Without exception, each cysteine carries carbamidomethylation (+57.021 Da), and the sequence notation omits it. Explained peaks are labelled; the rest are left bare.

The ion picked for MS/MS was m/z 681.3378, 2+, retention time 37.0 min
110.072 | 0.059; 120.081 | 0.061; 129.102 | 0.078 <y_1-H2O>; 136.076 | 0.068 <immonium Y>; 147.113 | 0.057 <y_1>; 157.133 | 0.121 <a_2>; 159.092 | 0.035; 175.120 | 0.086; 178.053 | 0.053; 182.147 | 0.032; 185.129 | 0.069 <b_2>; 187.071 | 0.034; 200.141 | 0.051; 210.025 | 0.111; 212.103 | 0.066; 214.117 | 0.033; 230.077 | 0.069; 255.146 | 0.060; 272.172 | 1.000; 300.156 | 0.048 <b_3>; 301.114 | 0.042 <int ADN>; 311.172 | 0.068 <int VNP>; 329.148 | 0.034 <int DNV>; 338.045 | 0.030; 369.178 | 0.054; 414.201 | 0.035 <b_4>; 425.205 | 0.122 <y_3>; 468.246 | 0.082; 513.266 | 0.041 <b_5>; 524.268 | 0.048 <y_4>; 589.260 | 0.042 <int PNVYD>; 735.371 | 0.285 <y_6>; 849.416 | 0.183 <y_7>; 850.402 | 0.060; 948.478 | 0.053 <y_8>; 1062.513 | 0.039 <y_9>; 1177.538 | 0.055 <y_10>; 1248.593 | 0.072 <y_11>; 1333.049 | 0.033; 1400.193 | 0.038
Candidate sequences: {"LADNVNPNVYDK": "confident"}
Mods: none; Calculated mass: 1360.6623 Da; Mass error: -0.9 ppm; Matched intensity: 43%; Cleavages seen: 9 of 11; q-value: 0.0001; Observed mass: 1360.661 Da

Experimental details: Digestion was done with trypsin. MS instrument: Q Exactive | fragmentation: HCD.